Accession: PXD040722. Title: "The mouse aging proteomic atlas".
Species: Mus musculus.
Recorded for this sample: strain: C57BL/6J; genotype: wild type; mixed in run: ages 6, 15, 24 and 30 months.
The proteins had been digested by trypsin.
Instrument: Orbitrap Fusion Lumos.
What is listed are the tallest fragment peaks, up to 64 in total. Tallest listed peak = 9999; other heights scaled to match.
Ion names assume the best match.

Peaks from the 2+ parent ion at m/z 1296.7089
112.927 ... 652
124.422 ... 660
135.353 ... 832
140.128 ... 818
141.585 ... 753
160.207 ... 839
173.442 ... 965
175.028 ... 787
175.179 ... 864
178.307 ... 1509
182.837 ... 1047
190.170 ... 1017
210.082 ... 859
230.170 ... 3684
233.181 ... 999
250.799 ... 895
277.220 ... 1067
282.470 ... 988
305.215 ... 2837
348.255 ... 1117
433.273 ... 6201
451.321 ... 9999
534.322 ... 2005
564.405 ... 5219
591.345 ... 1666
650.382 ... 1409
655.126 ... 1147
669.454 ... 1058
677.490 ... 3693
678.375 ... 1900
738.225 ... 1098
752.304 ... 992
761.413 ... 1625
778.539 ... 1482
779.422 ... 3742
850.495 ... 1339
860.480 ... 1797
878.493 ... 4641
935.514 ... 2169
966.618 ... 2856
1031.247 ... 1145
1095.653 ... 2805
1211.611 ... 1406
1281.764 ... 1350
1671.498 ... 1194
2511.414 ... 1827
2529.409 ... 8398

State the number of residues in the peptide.
Number of residues: 19.

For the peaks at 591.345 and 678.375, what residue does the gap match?
The separation is 87.030, consistent with serine (S) at residue mass 87.032.

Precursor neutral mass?
2591.403 Da. Working: subtract the proton mass 1.00728 from the m/z, then multiply by 2.

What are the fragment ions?
305.215 (tag ion) | 433.273 (b(1)) | 451.321 (y(1)) | 534.322 (b(2)) | 564.405 (y(2)) | 591.345 (b(3)) | 650.382 (a(4)) | 677.490 (y(3)) | 678.375 (b(4)) | 761.413 (b(5)-H2O) | 778.539 (y(4)) | 779.422 (b(5)) | 850.495 (a(6)) | 860.480 (b(6)-H2O) | 878.493 (b(6)) | 935.514 (b(7)) | 966.618 (y(6)) | 1095.653 (y(7)) | 1281.764 (y(9))

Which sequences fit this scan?
1. [TMTpro]-QTGSTVGM[Oxidation]QTSVETSTLLK[TMTpro] [0.99]

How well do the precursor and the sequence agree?
Calculated m/z: 1296.7059; error: +2.3 ppm.